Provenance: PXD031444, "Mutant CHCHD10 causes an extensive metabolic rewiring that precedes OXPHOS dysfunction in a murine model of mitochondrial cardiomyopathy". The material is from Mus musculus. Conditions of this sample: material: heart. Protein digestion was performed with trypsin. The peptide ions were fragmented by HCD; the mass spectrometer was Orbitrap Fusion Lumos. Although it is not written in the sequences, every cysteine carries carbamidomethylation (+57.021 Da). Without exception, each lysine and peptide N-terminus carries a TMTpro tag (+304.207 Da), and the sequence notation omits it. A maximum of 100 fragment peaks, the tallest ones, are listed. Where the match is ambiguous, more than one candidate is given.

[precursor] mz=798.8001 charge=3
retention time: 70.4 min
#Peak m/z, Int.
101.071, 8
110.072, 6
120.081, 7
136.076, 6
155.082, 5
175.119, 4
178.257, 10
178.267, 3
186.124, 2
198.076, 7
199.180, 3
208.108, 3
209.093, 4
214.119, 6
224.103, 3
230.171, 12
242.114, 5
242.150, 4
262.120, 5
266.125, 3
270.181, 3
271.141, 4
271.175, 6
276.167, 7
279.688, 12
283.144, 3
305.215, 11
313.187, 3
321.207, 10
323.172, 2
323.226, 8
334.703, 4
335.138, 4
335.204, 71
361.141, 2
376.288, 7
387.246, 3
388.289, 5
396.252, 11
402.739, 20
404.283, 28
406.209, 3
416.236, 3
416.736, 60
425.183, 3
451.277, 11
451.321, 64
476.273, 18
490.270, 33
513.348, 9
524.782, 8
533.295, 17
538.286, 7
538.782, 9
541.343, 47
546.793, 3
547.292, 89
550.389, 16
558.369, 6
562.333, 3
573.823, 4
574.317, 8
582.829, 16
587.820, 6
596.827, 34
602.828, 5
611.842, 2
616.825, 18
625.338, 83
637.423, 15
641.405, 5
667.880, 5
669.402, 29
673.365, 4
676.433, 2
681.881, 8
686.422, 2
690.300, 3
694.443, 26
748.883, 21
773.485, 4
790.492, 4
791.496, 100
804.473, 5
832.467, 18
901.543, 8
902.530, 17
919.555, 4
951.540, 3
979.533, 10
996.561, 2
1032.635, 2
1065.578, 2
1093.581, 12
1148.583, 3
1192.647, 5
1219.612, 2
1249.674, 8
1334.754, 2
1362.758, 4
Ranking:
  VHQYFNVGLIQPGSVK - 0.99
Modified residues: only the fixed ones
Monoisotopic mass: 2393.3716 Da
Precursor mass error: +2.8 ppm
Explained intensity: 79%
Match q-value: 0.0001
Protein match: Complement C3 (C3, P01027)
Neutral mass: 2393.378 Da
Marked peaks: Imm-Q (101.071), Imm-H (110.072), Imm-F (120.081), Imm-Y (136.076), PG internal (155.082), NV-CO internal (186.124), NV internal (214.119), PGS-H2O internal (224.103), PGS internal (242.114), IQ internal (242.150), FN internal (262.120), HQ internal (266.125), VGL internal (270.181), NVG internal (271.141), b2++ (271.175), cleaved tag (305.215), b3++ (335.204), a1 (376.288), y5-H2O++ (387.246), y5++ (396.252), b1 (404.283), b4++ (416.736), YFN internal (425.183), y6-H2O++ (451.277), y1 (451.321), b5++ (490.270), a2 (513.348), b6-H2O++ (538.286), b6-NH3++ (538.782), b2 (541.343), b6++ (547.292), y2 (550.389), b7-H2O++ (587.820), b7++ (596.827), b8-NH3++ (616.825), b8++ (625.338), y3 (637.423), a3 (641.405), b3 (669.402), b9-NH3++ (673.365), y4-H2O (676.433), b9++ (681.881), y4 (694.443), y5-H2O (773.485), y5 (791.496), a4 (804.473), b4 (832.467), y6-H2O (901.543), y6-NH3 (902.530), y6 (919.555), a5 (951.540), b5 (979.533), y7 (1032.635), a6 (1065.578), b6 (1093.581), b7 (1192.647), b8 (1249.674), a9 (1334.754), b9 (1362.758)